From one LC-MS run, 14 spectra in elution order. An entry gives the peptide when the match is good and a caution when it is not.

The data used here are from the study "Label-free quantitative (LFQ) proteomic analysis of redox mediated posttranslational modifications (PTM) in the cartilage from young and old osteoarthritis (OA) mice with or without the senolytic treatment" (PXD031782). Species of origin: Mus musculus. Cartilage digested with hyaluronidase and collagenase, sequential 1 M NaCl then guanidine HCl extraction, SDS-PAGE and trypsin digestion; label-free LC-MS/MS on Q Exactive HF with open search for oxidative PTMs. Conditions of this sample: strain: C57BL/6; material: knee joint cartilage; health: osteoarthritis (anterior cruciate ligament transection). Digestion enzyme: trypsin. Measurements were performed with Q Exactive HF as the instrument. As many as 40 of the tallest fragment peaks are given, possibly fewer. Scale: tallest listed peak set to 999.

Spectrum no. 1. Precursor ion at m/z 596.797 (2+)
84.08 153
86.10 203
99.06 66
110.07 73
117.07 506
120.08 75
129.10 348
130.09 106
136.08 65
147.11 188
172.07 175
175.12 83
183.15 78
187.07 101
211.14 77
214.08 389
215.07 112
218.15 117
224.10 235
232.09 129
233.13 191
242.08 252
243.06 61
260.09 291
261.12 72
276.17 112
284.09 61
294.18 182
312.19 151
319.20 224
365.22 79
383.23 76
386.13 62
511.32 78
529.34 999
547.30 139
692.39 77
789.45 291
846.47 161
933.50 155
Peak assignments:
m/z 84.08: imm K-NH3
m/z 86.10: imm L/I
m/z 117.07: a1
m/z 129.10: y1-H2O
m/z 130.09: y1-NH3
m/z 136.08: imm Y
m/z 147.11: y1
m/z 183.15: int. PL-CO
m/z 211.14: int. PL
m/z 218.15: y2
m/z 232.09: a2
m/z 233.13: int. PY-CO
m/z 242.08: b2-H2O
m/z 260.09: b2
m/z 261.12: int. PY
m/z 294.18: int. PLT-H2O
m/z 312.19: int. PLT
m/z 319.20: y3
m/z 383.23: int. PLTA
m/z 386.13: b4-H2O
m/z 511.32: y5-H2O
m/z 529.34: y5
m/z 692.39: y6
m/z 789.45: y7
m/z 846.47: y8
m/z 933.50: y9
Top candidate: [Carbamidomethyl]-SDSGPYPLTAK, probability 0.70

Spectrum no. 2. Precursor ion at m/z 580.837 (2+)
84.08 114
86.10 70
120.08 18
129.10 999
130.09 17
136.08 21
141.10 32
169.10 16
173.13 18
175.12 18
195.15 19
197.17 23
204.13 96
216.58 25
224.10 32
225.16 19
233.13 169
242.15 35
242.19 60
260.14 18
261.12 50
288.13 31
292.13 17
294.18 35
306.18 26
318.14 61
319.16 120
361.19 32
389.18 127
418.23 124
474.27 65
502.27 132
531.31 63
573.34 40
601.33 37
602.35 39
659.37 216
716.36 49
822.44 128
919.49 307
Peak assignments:
m/z 84.08: imm K-NH3
m/z 86.10: imm L/I
m/z 129.10: y1-H2O
m/z 130.09: y1-NH3
m/z 136.08: imm Y
m/z 225.16: b2-NH3
m/z 242.15: int. GAL
m/z 242.19: b2
m/z 292.13: int. YGA
m/z 318.14: int. PYG
m/z 319.16: y2
m/z 389.18: int. PYGA
m/z 418.23: y3
m/z 502.27: int. PYGAL
m/z 531.31: y4
m/z 601.33: int. PYGALV
m/z 602.35: y5
m/z 659.37: y6
m/z 822.44: y7
m/z 919.49: y8
Top candidate: LKPYGALVD[Carbamidomethyl]K, probability 0.75

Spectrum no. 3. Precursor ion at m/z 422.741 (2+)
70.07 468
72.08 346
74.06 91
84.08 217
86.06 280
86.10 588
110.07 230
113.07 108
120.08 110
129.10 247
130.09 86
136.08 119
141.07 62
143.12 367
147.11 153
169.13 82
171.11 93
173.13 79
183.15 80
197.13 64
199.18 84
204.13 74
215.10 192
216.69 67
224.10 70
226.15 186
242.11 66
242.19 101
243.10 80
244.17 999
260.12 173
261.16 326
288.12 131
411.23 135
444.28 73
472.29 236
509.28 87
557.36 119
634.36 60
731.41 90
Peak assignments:
m/z 70.07: imm P
m/z 74.06: imm T
m/z 84.08: imm K-NH3
m/z 86.10: imm L/I
m/z 129.10: y1-H2O
m/z 130.09: y1-NH3
m/z 147.11: y1
m/z 226.15: y2-H2O
m/z 244.17: y2
m/z 260.12: a2
m/z 288.12: b2
m/z 444.28: y4
m/z 557.36: y5
Top candidate: [Carbamidomethyl]-TELSIPK, probability 0.75

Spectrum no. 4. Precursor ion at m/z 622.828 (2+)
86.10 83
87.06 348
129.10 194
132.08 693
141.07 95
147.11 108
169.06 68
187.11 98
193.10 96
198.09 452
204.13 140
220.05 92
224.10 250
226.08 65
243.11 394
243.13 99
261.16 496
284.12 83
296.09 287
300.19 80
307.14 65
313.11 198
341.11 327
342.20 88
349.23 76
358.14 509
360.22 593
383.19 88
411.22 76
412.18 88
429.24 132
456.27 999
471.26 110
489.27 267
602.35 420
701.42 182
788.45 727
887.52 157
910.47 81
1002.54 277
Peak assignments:
m/z 86.10: imm L/I
m/z 87.06: a1
m/z 129.10: y1-H2O
m/z 147.11: y1
m/z 187.11: y2-NH3
m/z 204.13: y2
m/z 226.08: b2-NH3
m/z 243.11: b2
m/z 243.13: int. LE
m/z 261.16: y3
m/z 300.19: int. SVL
m/z 341.11: b3-NH3
m/z 342.20: int. VLE
m/z 358.14: b3
m/z 360.22: y4
m/z 429.24: int. SVLE
m/z 471.26: y5-H2O
m/z 489.27: y5
m/z 602.35: y6
m/z 701.42: y7
m/z 788.45: y8
m/z 887.52: y9
m/z 1002.54: y10
Top candidate: [Carbamidomethyl]-GQDVSVLEVGGK, probability 0.65

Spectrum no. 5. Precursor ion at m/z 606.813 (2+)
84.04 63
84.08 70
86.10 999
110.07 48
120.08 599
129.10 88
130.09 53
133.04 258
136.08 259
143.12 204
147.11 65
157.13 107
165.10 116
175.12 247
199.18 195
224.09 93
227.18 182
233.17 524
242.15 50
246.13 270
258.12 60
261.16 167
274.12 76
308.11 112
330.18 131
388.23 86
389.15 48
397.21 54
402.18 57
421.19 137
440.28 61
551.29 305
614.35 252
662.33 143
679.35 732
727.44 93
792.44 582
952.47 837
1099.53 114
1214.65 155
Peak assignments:
m/z 84.04: imm Q-NH3
m/z 86.10: imm L/I
m/z 120.08: imm F
m/z 133.04: imm C(cam)
m/z 136.08: imm Y
m/z 175.12: y1
m/z 233.17: a2
m/z 242.15: int. IQ
m/z 246.13: int. C[Carbamidomethyl]I-CO
m/z 261.16: b2
m/z 274.12: int. C[Carbamidomethyl]I
m/z 308.11: int. FC[Carbamidomethyl]
m/z 388.23: y3
m/z 402.18: int. C[Carbamidomethyl]IQ
m/z 421.19: b3
m/z 551.29: y4
m/z 662.33: b5
m/z 679.35: y5
m/z 792.44: y6
m/z 952.47: y7
m/z 1099.53: y8
Top candidate: IFC[Carbamidomethyl]IQYNVR, probability 0.99
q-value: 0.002 | Order not shown by the fragments: N7-V8

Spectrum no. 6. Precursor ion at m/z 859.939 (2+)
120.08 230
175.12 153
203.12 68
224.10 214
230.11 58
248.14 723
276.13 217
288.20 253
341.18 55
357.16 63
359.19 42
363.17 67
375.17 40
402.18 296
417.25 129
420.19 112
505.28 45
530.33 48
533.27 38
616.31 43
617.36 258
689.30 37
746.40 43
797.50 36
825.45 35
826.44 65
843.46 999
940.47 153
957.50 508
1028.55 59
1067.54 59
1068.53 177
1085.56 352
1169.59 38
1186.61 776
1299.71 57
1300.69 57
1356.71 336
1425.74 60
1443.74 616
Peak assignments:
m/z 120.08: imm F
m/z 175.12: y1
m/z 230.11: int. TQ
m/z 248.14: a2
m/z 276.13: b2
m/z 288.20: y2
m/z 359.19: int. SGLT
m/z 363.17: b3
m/z 402.18: b4-H2O
m/z 417.25: y3
m/z 420.19: b4
m/z 505.28: a5
m/z 530.33: y4
m/z 533.27: b5
m/z 616.31: b6-H2O
m/z 617.36: y5
m/z 746.40: y6
m/z 825.45: y7-H2O
m/z 843.46: y7
m/z 940.47: y8-NH3
m/z 957.50: y8
m/z 1067.54: y9-H2O
m/z 1068.53: y9-NH3
m/z 1085.56: y9
m/z 1186.61: y10
m/z 1356.71: y12
m/z 1425.74: y13-H2O
m/z 1443.74: y13
Top candidate: [Carbamidomethyl]-AFSGLTQNPESIELR, probability 0.55

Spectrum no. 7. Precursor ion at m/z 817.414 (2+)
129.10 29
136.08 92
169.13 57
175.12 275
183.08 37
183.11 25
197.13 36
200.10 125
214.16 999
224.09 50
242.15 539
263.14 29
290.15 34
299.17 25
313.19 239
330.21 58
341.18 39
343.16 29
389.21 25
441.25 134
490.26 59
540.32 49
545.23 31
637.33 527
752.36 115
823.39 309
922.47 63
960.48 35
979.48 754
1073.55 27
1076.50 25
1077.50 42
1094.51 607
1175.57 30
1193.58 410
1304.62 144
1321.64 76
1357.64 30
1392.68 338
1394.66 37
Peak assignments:
m/z 175.12: y1
m/z 200.10: int. AQ
m/z 214.16: a2
m/z 242.15: b2
m/z 290.15: y2
m/z 299.17: int. AQV
m/z 313.19: b3
m/z 343.16: int. QVD
m/z 389.21: y3
m/z 441.25: b4
m/z 490.26: y4
m/z 540.32: b5
m/z 637.33: y5
m/z 752.36: y6
m/z 823.39: y7
m/z 922.47: y8
m/z 979.48: y9
m/z 1076.50: y10-H2O
m/z 1094.51: y10
m/z 1175.57: y11-H2O
m/z 1193.58: y11
m/z 1304.62: y12-NH3
m/z 1321.64: y12
m/z 1392.68: y13
Top candidate: [Carbamidomethyl]-ALAQVDGVADFTVDR, probability 0.70

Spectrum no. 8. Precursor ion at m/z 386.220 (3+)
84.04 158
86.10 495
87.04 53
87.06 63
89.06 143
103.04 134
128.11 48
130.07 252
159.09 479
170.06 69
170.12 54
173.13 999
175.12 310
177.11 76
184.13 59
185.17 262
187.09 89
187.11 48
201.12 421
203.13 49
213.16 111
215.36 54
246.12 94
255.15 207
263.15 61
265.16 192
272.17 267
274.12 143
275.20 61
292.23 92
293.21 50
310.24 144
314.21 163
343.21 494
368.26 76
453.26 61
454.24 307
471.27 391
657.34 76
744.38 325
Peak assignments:
m/z 84.04: imm Q-NH3
m/z 86.10: imm L/I
m/z 159.09: imm W
m/z 173.13: a2
m/z 175.12: y1
m/z 185.17: int. LV-CO
m/z 187.11: int. VS
m/z 201.12: b2
m/z 213.16: int. LV
m/z 246.12: int. SW-CO
m/z 255.15: y2-NH3
m/z 272.17: y2
m/z 274.12: int. SW
m/z 314.21: b3
m/z 343.21: y3
m/z 453.26: y4-H2O
m/z 454.24: y4-NH3
m/z 471.27: y4
m/z 657.34: y5
m/z 744.38: y6
Top candidate: SLLVSWQAPR, probability 0.99
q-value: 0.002 | Protein: Fibronectin (Fn1, P11276) | Location: 2008-2017 | Order not shown by the fragments: S1-L2

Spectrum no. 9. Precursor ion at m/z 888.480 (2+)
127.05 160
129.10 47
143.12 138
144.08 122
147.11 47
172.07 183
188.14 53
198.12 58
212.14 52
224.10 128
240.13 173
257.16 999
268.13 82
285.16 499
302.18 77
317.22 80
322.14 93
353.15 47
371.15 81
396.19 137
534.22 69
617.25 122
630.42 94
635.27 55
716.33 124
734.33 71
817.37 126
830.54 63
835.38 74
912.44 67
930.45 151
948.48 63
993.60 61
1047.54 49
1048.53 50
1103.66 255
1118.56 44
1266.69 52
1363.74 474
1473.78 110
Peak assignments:
m/z 129.10: y1-H2O
m/z 144.08: a1
m/z 147.11: y1
m/z 172.07: b1
m/z 257.16: a2
m/z 268.13: b2-NH3
m/z 285.16: b2
m/z 317.22: y3
m/z 371.15: int. PGSE
m/z 396.19: b3-NH3
m/z 534.22: int. PGSEY
m/z 630.42: y6
m/z 635.27: int. PGSEYT
m/z 830.54: y8
m/z 993.60: y9
m/z 1266.69: y12
m/z 1363.74: y13
Top candidate: [Carbamidomethyl]-NLQPGSEYTVTLVAVK, probability 0.80

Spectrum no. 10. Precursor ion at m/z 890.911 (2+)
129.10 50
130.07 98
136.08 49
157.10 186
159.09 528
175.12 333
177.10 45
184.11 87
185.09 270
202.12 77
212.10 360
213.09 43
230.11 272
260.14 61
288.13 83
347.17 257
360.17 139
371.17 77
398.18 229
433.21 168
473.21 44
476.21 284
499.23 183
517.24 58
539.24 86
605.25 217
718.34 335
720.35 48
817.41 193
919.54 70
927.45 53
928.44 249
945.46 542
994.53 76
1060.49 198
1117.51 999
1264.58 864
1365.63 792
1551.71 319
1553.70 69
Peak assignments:
m/z 159.09: imm W
m/z 175.12: y1
m/z 202.12: a2
m/z 212.10: b2-H2O
m/z 230.11: b2
m/z 260.14: int. TW-CO
m/z 288.13: int. TW
m/z 347.17: y3
m/z 398.18: b3-H2O
m/z 476.21: y4
m/z 499.23: b4-H2O
m/z 517.24: b4
m/z 605.25: y5
m/z 718.34: y6
m/z 817.41: y7
m/z 927.45: y8-H2O
m/z 928.44: y8-NH3
m/z 945.46: y8
m/z 1060.49: y9
m/z 1117.51: y10
m/z 1264.58: y11
m/z 1365.63: y12
m/z 1551.71: y13
Top candidate: [Carbamidomethyl]-ATWTFGDQVLEEGDR, probability 0.70

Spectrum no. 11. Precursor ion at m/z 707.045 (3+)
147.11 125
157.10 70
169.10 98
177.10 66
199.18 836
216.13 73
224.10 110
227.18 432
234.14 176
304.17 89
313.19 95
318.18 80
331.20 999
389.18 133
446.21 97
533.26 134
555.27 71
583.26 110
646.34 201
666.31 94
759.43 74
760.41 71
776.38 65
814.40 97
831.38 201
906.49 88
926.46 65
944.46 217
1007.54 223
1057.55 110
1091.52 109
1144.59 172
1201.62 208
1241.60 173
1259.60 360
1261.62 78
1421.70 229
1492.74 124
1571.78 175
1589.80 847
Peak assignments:
m/z 147.11: y1
m/z 157.10: y3-H2O²⁺
m/z 169.10: int. PA
m/z 199.18: a2
m/z 216.13: y2-H2O
m/z 227.18: b2
m/z 234.14: y2
m/z 304.17: int. VGF
m/z 313.19: y3-H2O
m/z 331.20: y3
m/z 389.18: int. PAYG
m/z 533.26: y5
m/z 583.26: int. PAYGH[Carbamidomethyl]
m/z 646.34: y6
m/z 759.43: y7
m/z 906.49: y8
m/z 1007.54: y9
m/z 1201.62: y10
m/z 1421.70: y12
m/z 1492.74: y13
m/z 1571.78: y14-H2O
m/z 1589.80: y14
Top candidate: LIVGFPAYGH[Carbamidomethyl]TFILSDPSK, probability 0.55

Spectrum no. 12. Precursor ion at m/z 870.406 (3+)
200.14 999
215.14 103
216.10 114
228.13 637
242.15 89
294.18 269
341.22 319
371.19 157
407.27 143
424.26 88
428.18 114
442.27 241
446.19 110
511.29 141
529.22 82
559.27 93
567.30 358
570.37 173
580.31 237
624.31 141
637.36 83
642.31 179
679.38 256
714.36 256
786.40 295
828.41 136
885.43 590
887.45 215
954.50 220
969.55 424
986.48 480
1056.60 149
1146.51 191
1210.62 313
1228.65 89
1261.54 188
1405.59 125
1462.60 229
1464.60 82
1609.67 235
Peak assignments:
m/z 200.14: a2
m/z 215.14: int. LT
m/z 216.10: int. SQ
m/z 228.13: b2
m/z 294.18: y2
m/z 341.22: b3
m/z 407.27: y3
m/z 424.26: b4-H2O
m/z 442.27: b4
m/z 446.19: int. TSQE
m/z 511.29: b5-H2O
m/z 567.30: y4
m/z 714.36: y5
m/z 786.40: b7
m/z 828.41: y6
m/z 885.43: y7
m/z 887.45: b8
m/z 986.48: y8
m/z 1146.51: y9
m/z 1261.54: y10
m/z 1405.59: y12
m/z 1462.60: y13
m/z 1609.67: y14
Top candidate: [Carbamidomethyl]-AVLTSQETLFGGSDC[Carbamidomethyl]TGNFC[Carbamidomethyl]LFK, probability 0.70

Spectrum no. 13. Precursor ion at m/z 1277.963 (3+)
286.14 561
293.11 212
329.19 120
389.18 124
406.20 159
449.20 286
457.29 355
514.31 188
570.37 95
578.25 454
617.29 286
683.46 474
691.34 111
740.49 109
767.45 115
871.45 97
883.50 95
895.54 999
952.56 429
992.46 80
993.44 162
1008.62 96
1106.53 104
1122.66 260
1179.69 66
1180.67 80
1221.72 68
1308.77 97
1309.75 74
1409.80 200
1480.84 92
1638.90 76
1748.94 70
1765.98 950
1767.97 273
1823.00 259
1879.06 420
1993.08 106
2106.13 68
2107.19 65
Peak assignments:
m/z 286.14: b2
m/z 293.11: int. EY
m/z 389.18: int. PQY
m/z 406.20: int. YEL
m/z 449.20: b3
m/z 457.29: y4
m/z 570.37: y5
m/z 578.25: b4
m/z 617.29: int. PQYLD
m/z 683.46: y6
m/z 691.34: b5
m/z 883.50: y17²⁺
m/z 895.54: y8
m/z 1008.62: y9
m/z 1122.66: y10
m/z 1221.72: y11
m/z 1308.77: y12
m/z 1409.80: y13
m/z 1480.84: y14
m/z 1748.94: y17-NH3
m/z 1765.98: y17
m/z 1879.06: y18
m/z 2107.19: y20
Top candidate: [Carbamidomethyl]-VEYELSEEGDEPQYLDLPSTATSVNIPDLLPGRK, probability 0.70

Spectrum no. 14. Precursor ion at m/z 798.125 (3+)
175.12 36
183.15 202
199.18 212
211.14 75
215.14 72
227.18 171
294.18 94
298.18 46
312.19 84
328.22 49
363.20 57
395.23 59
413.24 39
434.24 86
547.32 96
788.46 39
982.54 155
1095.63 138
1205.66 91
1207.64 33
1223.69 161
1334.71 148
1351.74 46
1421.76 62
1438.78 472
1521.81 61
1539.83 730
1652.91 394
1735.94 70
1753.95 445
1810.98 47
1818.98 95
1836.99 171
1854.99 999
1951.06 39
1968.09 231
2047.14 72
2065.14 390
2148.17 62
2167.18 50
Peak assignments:
m/z 175.12: y1
m/z 183.15: int. PI-CO
m/z 199.18: a2
m/z 211.14: int. PI
m/z 215.14: int. LT
m/z 227.18: b2
m/z 294.18: int. LTP-H2O
m/z 312.19: int. LTP
m/z 328.22: b3
m/z 363.20: y3
m/z 413.24: int. TPIT
m/z 434.24: y4
m/z 547.32: y5
m/z 788.46: y7
m/z 982.54: y8
m/z 1095.63: y9
m/z 1223.69: y10
m/z 1334.71: y11-NH3
m/z 1351.74: y11
m/z 1421.76: y12-NH3
m/z 1438.78: y12
m/z 1521.81: y13-H2O
m/z 1539.83: y13
m/z 1652.91: y14
m/z 1735.94: y15-H2O
m/z 1753.95: y15
m/z 1836.99: y16-H2O
m/z 1951.06: y17-NH3
m/z 1968.09: y17
m/z 2047.14: y18-H2O
m/z 2065.14: y18
m/z 2148.17: y19-H2O
Top candidate: LLTPITTLTSQQIH[Carbamidomethyl]QILASTR, probability 0.90
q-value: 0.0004 | Protein: Collagen alpha-3(VI) chain (Col6a3, E9PWQ3) | Location: 1401-1421 | Order not shown by the fragments: I5-T6, Q15-I16, S19-T20